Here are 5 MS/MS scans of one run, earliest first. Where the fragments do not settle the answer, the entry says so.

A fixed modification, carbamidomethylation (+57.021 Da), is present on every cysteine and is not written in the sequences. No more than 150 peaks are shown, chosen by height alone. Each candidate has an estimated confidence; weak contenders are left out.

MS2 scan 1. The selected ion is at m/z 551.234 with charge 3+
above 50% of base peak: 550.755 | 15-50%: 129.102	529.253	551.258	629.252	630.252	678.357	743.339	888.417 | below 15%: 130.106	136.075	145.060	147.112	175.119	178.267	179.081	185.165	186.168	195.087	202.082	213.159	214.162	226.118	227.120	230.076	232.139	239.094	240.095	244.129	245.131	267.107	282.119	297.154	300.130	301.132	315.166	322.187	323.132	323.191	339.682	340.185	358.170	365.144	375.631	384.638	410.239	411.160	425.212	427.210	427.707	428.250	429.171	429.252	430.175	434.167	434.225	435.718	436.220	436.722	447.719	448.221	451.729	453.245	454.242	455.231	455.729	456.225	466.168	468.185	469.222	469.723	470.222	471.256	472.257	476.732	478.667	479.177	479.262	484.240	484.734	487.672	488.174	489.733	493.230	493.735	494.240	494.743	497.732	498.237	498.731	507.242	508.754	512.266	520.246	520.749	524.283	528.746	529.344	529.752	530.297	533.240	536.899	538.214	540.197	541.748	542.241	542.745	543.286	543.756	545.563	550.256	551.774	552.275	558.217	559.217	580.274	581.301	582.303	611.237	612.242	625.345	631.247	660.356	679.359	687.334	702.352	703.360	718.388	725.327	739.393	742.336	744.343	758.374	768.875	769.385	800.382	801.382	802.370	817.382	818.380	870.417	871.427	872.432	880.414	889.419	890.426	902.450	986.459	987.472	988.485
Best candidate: (+43.01)-YHGHSM(+15.99)SDPGVSYR
Posterior probability: 0.35
Peak identities:
ion	m/z
y1	175.119
y3	425.212
y4	524.283
y5	581.301
y6	678.357
y6++	339.682
y8	880.414
b4	538.214
b8++	487.672
b8-H2O++	478.667
a1	179.081
precursor-NH3+++	545.563
Y immonium	136.075
y6++ isotope	340.185
b8++ isotope	488.174
y5 isotope	582.303
y6 isotope	679.359

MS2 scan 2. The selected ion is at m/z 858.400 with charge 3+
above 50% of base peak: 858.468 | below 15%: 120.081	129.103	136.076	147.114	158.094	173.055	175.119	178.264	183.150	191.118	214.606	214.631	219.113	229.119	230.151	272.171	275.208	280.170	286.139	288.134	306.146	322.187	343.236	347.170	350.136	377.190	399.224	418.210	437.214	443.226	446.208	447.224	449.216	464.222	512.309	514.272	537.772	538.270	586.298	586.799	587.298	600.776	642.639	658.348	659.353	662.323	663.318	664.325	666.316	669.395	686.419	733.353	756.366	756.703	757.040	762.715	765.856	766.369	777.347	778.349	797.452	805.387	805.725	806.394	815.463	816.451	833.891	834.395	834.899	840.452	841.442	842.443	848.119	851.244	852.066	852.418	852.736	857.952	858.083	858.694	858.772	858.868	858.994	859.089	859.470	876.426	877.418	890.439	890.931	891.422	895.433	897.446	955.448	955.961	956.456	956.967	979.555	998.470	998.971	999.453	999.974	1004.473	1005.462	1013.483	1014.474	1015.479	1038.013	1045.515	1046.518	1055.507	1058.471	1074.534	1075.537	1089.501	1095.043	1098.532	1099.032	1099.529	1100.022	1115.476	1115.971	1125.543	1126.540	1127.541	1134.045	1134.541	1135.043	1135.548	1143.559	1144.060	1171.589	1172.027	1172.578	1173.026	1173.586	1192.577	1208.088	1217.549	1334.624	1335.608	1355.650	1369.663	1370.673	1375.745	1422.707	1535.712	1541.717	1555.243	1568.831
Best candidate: GTFASLSELHCDKLHVDPEN(+0.98)FR
Posterior probability: 0.75
Peak identities:
ion	m/z
y1	175.119
y2	322.187
y3	437.214
y3++	219.113
y5	663.318
y7	877.418
y8	1014.474
y12++	765.856
y13++	834.395
y14++	890.931
y15++	955.448
y16++	998.971
y17++	1055.507
y18++	1099.032
y19++	1134.541
y19+++	756.703
y20++	1208.088
y20+++	805.725
b3	306.146
b4	377.190
b5	464.222
b17++	955.961
b18++	1004.473
b20++	1126.540
y1-NH3	158.094
y19-H2O++	1125.543
b3-H2O	288.134
b5-H2O	446.208
b14-H2O	1541.717
precursor-H2O+++	852.418
precursor-NH3+++	852.736
internal HVDP	449.216
F immonium	120.081
y5 isotope	664.325
y19+++ isotope	757.040
y13++ isotope	834.899
b17++ isotope	956.456
y8 isotope	1015.479
y18++ isotope	1099.529
y18++ 2nd isotope	1100.022
y19++ isotope	1135.043
y19++ 2nd isotope	1135.548

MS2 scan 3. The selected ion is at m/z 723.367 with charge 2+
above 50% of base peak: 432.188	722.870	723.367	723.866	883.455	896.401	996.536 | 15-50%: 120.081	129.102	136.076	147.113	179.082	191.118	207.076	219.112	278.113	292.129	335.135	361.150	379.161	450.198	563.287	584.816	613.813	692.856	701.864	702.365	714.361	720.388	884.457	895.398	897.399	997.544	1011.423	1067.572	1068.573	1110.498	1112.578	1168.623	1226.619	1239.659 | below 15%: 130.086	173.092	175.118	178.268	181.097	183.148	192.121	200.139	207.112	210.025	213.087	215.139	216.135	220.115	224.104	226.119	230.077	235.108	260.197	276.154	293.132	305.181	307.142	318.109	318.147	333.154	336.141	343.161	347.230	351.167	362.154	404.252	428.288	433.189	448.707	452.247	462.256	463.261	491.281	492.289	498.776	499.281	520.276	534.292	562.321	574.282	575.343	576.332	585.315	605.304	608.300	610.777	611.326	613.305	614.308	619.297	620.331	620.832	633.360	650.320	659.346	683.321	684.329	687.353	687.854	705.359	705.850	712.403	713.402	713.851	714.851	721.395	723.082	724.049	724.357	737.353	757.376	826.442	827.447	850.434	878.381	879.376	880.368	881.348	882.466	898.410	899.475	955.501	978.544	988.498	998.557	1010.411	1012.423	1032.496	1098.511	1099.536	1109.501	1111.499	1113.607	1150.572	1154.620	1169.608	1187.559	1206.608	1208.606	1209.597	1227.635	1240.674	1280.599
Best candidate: (+43.01)-YATALYSAASKEK
Posterior probability: 0.90
Peak identities:
ion	m/z
y1	147.113
y2	276.154
y3	404.252
y4	491.281
y5	562.321
y6	633.360
y7	720.388
y8	883.455
y9	996.536
y9++	498.776
y10	1067.572
y10++	534.292
y11	1168.623
y11++	584.816
y12	1239.659
y12++	620.331
b1	207.076
b2	278.113
b3	379.161
b4	450.198
b5	563.287
b12++	650.320
y1-H2O	129.102
y1-NH3	130.086
y12-H2O++	611.326
b3-H2O	361.150
b4-H2O	432.188
a1	179.082
a3	351.167
precursor-H2O++	714.361
precursor-NH3++	714.851
precursor++	723.367
internal AT	173.092
internal SK	216.135
Y immonium	136.076
b3-H2O isotope	362.154
b4-H2O isotope	433.189
y4 isotope	492.289
y11++ isotope	585.315
y12++ isotope	620.832
y7 isotope	721.395
precursor++ isotope	723.866
y8 isotope	884.457
y9 isotope	997.544
y9 2nd isotope	998.557
y10 isotope	1068.573

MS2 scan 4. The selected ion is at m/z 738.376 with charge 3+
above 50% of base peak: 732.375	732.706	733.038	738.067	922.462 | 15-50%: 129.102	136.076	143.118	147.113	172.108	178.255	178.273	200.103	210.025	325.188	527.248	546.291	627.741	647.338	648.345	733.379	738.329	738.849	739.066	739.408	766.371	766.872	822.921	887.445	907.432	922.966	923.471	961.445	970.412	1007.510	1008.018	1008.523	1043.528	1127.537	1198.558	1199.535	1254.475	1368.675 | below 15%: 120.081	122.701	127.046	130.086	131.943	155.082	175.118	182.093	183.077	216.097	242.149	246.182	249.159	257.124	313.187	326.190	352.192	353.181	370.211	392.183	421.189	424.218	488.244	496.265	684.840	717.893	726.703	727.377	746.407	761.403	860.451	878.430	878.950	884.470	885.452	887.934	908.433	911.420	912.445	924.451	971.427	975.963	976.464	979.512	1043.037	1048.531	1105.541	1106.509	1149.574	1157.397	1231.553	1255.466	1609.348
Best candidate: no reliable match

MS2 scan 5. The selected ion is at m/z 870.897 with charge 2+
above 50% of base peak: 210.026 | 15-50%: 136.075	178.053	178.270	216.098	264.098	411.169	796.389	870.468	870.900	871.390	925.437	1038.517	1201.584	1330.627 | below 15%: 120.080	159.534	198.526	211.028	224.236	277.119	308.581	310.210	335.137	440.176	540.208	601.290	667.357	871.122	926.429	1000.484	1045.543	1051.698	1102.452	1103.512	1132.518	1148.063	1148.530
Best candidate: (+43.01)-GYFEYIEENKYSR
Posterior probability: 0.85
Peak identities:
ion	m/z
y5	667.357
y6	796.389
y7	925.437
y8	1038.517
y9	1201.584
y9++	601.290
y10	1330.627
b2	264.098
b3	411.169
b4	540.208
precursor++	870.900
internal FE	277.119
F immonium	120.080
Y immonium	136.075

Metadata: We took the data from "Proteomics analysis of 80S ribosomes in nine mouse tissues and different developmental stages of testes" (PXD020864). The specimen is from Mus musculus. Recorded for this sample: material: kidney; time: adult; extract: 80S ribosome (monosome) proteins. The proteins had been digested by trypsin. Instrument: Orbitrap Fusion Lumos (fragmentation by HCD).